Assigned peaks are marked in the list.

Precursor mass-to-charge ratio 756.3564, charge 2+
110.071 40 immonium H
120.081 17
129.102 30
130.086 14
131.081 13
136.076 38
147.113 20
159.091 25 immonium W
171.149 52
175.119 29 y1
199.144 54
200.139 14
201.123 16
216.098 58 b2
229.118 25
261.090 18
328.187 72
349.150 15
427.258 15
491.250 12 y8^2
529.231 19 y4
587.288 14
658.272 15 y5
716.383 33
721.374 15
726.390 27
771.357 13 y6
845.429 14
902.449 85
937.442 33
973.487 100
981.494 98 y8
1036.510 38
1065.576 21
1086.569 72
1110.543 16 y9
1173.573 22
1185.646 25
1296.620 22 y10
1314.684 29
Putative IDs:
#1 SQWEPLLEGHC[Carbamidomethyl]R, probability 0.99
Monoisotopic mass: 1510.6987 Da; Precursor mass error: -0.3 ppm; Cleavages seen: 7 of 11; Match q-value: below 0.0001; Observed mass: 1510.698 Da; Order not fixed by the main ion series: S1-Q2, P5-L6, G9-C11

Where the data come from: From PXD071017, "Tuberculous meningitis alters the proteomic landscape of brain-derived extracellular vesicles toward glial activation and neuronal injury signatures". The analysed material came from Oryctolagus cuniculus. Recorded for this sample: material: brain-derived extracellular vesicles. Protein digestion was performed with trypsin. Mass spectrometer used: Orbitrap Exploris 240.